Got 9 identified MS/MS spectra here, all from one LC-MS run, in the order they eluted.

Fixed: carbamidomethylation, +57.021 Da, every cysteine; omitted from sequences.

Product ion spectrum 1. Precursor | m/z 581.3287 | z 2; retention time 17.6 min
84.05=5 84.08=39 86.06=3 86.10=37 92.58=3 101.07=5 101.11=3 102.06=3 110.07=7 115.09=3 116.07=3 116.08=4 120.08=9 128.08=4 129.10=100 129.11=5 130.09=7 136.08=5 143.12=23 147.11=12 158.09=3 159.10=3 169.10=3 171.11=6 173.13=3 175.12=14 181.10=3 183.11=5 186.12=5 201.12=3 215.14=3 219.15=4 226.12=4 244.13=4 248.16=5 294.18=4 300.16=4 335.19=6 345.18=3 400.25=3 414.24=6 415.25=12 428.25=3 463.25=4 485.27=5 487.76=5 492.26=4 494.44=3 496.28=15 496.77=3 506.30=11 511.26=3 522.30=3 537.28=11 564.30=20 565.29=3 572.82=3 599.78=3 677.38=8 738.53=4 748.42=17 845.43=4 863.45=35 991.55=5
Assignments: 147.11: y1 | 248.16: y2 | 335.19: y3 | 463.25: y4 | 564.30: y5 | 677.38: y6 | 748.42: y7 | 863.45: y8 | 991.55: y9 | 496.28: y9²⁺ | 171.11: b2 | 414.24: b4 | 485.27: b5 | 129.10: y1-H2O | 130.09: y1-NH3 | 845.43: y8-H2O | 487.76: y9-NH3²⁺ | 143.12: a2 | 572.82: parent-NH3²⁺ | 300.16: internal DAI | 428.25: internal LKDA | 84.05: imm. Q-NH3 | 84.08: imm. K-NH3 | 86.10: imm. L/I | 101.07: imm. Q | 101.11: imm. K
Assignment: GLKDAITQSTK, very strong
Precursor mass error: +2.4 ppm; Intensity explained: 69%; Bond coverage: 9 of 10

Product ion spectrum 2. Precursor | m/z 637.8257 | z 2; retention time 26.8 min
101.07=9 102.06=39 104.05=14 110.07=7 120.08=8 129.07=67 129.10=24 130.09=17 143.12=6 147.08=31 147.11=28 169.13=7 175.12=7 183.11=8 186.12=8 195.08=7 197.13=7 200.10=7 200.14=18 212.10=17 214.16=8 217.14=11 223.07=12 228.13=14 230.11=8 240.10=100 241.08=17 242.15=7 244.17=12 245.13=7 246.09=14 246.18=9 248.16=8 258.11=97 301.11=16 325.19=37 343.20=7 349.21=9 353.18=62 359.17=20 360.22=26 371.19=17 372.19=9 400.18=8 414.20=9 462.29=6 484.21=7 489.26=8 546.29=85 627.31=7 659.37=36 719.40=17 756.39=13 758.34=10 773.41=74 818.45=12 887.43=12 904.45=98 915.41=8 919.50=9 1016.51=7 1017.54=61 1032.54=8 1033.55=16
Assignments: 147.11: y1 | 246.18: y2 | 360.22: y3 | 489.26: y4 | 546.29: y5 | 659.37: y6 | 773.41: y7 | 904.45: y8 | 1017.54: y9 | 258.11: b2 | 371.19: b3 | 129.10: y1-H2O | 130.09: y1-NH3 | 756.39: y7-NH3 | 887.43: y8-NH3 | 240.10: b2-H2O | 241.08: b2-NH3 | 353.18: b3-H2O | 102.06: a1 | 230.11: a2 | 343.20: a3 | 200.14: internal NI-CO | 214.16: internal QI-CO | 217.14: internal IM-CO | 228.13: internal NI | 242.15: internal QI | 245.13: internal IM | 246.09: internal MN | 301.11: internal GEN | 359.17: internal IMN | 400.18: internal GENV | 414.20: internal NIGE | 101.07: imm. Q | 104.05: imm. M
Assignment: EQIMNIGENVK, very strong
Precursor mass error: +2.5 ppm; Intensity explained: 72%; Bond coverage: 9 of 10

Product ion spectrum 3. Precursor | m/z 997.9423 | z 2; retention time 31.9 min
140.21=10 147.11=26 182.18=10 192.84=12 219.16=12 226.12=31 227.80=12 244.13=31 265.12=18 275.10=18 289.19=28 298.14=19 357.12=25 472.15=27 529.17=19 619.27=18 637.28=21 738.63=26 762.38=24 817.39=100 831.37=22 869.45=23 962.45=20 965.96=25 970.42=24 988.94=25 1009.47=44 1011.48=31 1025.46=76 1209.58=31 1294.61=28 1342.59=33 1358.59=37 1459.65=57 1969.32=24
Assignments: 147.11: y1 | 289.19: y3 | 1025.46: y9 | 1358.59: y12 | 1459.65: y13 | 637.28: b5 | 970.42: b8 | 275.10: b2-H2O | 619.27: b5-H2O | 265.12: a2 | 988.94: parent-H2O²⁺ | 298.14: internal PAE
Assignment: EYDKTGEFPAEM[Oxidation]YEAAK, strong
Precursor mass error: +4.3 ppm; Intensity explained: 37%; Bond coverage: 5 of 16

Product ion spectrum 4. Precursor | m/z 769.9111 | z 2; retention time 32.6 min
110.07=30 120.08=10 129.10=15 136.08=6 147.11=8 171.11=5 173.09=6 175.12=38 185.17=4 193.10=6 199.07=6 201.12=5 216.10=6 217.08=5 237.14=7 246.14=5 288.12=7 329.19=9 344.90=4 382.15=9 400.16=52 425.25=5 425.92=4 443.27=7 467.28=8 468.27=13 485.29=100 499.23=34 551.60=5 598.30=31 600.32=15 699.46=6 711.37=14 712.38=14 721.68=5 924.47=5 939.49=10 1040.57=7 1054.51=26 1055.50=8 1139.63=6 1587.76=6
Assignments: 175.12: y1 | 485.29: y4 | 600.32: y5 | 1040.57: y9 | 1139.63: y10 | 712.38: y12²⁺ | 400.16: b3 | 499.23: b4 | 598.30: b5 | 711.37: b6 | 939.49: b8 | 1054.51: b9 | 467.28: y4-H2O | 468.27: y4-NH3 | 924.47: y8-NH3 | 382.15: b3-H2O | 110.07: imm. H | 120.08: imm. F
Assignment: DFHVVILDDPGRR, very strong
Precursor mass error: +4.9 ppm; Intensity explained: 74%; Bond coverage: 8 of 12

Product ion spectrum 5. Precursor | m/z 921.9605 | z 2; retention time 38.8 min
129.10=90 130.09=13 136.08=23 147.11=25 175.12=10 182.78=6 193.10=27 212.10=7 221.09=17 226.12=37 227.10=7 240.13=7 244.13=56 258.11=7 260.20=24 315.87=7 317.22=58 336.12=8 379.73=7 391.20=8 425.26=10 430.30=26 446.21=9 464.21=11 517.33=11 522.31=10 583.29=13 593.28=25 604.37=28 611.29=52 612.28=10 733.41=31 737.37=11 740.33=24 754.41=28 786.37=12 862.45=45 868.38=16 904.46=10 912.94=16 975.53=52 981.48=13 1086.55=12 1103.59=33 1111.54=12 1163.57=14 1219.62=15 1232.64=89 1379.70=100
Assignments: 147.11: y1 | 260.20: y2 | 317.22: y3 | 430.30: y4 | 517.33: y5 | 604.37: y6 | 733.41: y7 | 862.45: y8 | 975.53: y9 | 1103.59: y10 | 1232.64: y11 | 1379.70: y12 | 754.41: y13²⁺ | 221.09: b2 | 336.12: b3 | 464.21: b4 | 611.29: b5 | 740.33: b6 | 868.38: b7 | 981.48: b8 | 129.10: y1-H2O | 130.09: y1-NH3 | 446.21: b4-H2O | 593.28: b5-H2O | 193.10: a2 | 583.29: a5 | 912.94: parent-H2O²⁺ | 244.13: internal DK | 258.11: internal EQ | 136.08: imm. Y
Assignment: GYDKFEQLEESSIGLK, very strong
Precursor mass error: +0.9 ppm; Intensity explained: 82%; Bond coverage: 14 of 15

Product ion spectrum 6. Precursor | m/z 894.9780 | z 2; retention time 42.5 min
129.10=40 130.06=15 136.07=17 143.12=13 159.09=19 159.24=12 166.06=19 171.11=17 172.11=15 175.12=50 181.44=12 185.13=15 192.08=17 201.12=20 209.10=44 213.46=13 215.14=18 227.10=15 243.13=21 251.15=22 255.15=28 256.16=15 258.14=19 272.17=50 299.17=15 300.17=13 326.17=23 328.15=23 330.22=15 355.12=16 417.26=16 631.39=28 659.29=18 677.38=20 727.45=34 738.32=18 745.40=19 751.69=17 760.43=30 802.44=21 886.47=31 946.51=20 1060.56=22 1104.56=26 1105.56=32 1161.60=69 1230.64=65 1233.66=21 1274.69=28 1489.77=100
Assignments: 175.12: y1 | 417.26: y3 | 631.39: y5 | 760.43: y6 | 946.51: y7 | 1060.56: y8 | 1161.60: y9 | 1274.69: y10 | 1489.77: y13 | 745.40: y13²⁺ | 300.17: b2 | 272.17: a2 | 886.47: parent-NH3²⁺ | 159.09: imm. W
Assignment: WLGGTLTNWETINKR, very strong
Precursor mass error: +5.4 ppm; Intensity explained: 39%; Bond coverage: 9 of 14

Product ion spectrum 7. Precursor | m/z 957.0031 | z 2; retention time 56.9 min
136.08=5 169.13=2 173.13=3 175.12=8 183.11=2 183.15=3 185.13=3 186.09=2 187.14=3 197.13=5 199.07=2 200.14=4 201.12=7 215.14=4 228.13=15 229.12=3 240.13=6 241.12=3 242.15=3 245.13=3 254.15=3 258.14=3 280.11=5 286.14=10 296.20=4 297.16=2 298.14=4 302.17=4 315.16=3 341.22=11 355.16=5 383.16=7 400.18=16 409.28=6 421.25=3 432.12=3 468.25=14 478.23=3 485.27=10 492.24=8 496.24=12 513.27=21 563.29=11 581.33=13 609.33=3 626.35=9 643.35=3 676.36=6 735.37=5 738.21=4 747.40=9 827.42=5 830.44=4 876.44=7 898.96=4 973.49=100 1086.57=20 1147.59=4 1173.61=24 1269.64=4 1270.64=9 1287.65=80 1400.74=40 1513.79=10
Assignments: 175.12: y1 | 492.24: y4 | 676.36: y6 | 747.40: y7 | 876.44: y8 | 973.49: y9 | 1086.57: y10 | 1173.61: y11 | 1287.65: y12 | 1400.74: y13 | 286.14: b3 | 400.18: b4 | 513.27: b5 | 626.35: b6 | 827.42: b8 | 1269.64: y12-H2O | 1270.64: y12-NH3 | 383.16: b4-NH3 | 496.24: b5-NH3 | 609.33: b6-NH3 | 258.14: a3 | 485.27: a5 | 173.13: internal SL-CO | 183.11: internal SL-H2O | 185.13: internal AL | 200.14: internal LN-CO | 201.12: internal SL | 228.13: internal LN | 229.12: internal DL | 297.16: internal INS-H2O | 298.14: internal PEA | 315.16: internal INS | 341.22: internal LNL
Assignment: GDLNLINSLPEALASTER, very strong
Precursor mass error: +0.8 ppm; Intensity explained: 76%; Bond coverage: 12 of 17

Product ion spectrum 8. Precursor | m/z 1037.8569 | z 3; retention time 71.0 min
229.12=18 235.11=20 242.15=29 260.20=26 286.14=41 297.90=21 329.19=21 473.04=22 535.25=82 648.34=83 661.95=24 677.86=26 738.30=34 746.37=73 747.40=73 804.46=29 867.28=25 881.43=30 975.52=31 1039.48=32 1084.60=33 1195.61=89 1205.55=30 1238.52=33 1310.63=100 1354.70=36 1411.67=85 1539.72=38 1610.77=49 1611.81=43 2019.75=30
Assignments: 260.20: y2 | 535.25: y4 | 648.34: y5 | 747.40: y6 | 975.52: y8 | 1195.61: y10 | 1310.63: y11 | 1411.67: y12 | 1539.72: y13 | 1610.77: y14 | 1354.70: b16 | 229.12: internal EV | 242.15: internal IGA
Assignment: VGVIGAGTMGAGIAQAFAQTDGYEVVLCDIK, strong
Precursor mass error: +2.3 ppm; Intensity explained: 57%; Bond coverage: 11 of 30

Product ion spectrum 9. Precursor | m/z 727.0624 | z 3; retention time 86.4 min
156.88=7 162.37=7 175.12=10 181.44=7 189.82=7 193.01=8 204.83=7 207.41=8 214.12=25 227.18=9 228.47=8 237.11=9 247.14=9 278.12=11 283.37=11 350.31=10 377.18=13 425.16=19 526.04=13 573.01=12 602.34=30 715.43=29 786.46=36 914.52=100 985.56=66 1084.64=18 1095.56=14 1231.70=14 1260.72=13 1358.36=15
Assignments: 175.12: y1 | 602.34: y4 | 715.43: y5 | 786.46: y6 | 914.52: y8 | 985.56: y9 | 1084.64: y10 | 1231.70: y11 | 214.12: b2 | 377.18: b3 | 278.12: internal NY
Assignment: VNYALEGSIFVAGAAIQWLR isolated at M+1, strong
Intensity explained: 65%; Bond coverage: 10 of 19

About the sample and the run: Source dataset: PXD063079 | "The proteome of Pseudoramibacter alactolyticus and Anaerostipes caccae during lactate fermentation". Species listed for the study: Anaerostipes caccae and Pseudoramibacter alactolyticus. Conditions of this sample: material: cells; time: mid-exponential phase. Protease: trypsin. Instrument: Q Exactive, HCD.